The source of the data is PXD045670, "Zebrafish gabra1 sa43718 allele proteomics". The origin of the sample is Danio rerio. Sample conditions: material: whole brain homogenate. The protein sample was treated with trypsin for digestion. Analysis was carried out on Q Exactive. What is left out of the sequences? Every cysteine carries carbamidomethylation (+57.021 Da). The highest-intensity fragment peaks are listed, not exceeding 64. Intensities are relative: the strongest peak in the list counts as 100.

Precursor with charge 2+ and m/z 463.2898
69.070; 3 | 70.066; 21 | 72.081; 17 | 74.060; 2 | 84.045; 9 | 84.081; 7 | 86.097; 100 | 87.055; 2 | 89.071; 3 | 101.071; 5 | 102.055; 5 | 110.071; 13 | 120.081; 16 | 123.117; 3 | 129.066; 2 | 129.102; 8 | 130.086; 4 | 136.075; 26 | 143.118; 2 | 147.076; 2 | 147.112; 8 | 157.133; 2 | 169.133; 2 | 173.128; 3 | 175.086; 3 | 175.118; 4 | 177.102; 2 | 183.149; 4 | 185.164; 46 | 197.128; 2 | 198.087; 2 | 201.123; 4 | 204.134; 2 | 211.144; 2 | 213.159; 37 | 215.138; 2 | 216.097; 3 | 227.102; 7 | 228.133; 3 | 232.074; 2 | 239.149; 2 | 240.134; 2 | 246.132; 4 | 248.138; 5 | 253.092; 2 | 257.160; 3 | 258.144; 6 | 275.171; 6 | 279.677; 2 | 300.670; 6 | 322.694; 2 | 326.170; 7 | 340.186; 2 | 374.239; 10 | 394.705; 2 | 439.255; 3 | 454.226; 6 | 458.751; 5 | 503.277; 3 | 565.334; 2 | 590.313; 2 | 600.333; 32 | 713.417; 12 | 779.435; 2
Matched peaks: 147.112: y1+ +K | 275.171: y2+ +Q | 374.239: y3+ +V | 503.277: y4+ +E | 600.333: y5+ +P | 300.670: y5++ | 713.417: y6+ +I | 213.159: b2+ +IV | 129.102: y1-H2O+ | 130.086: y1-NH3+ | 257.160: y2-H2O+ | 258.144: y2-NH3+ | 185.164: a2+ | 183.149: int(IP-CO) | 211.144: int(IP) | 227.102: int(PE) | 228.133: int(VQ) | 326.170: int(PEV) | 340.186: int(IPE) | 439.255: int(VIPE) | 454.226: int(PEVQ) | 70.066: Imm-P | 72.081: Imm-V | 84.045: Imm-E-H2O | 84.081: Imm-K-NH3 | 86.097: Imm-L/I | 101.071: Imm-Q | 102.055: Imm-E
ID: IVIPEVQK
Confidence: 99%
Other possibilities: none
Mods: none
Chemical formula: C43H76N10O12
Theoretical neutral mass: 924.5644 Da
Error: +0.7 ppm
Share of listed intensity explained: 74%
Bond coverage: 6 of 7
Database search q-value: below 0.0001
Source protein: Exportin-2 (cse1l, Q7SZC2)
Measured neutral mass: 924.565 Da
Residues the ladder does not order: I1-V2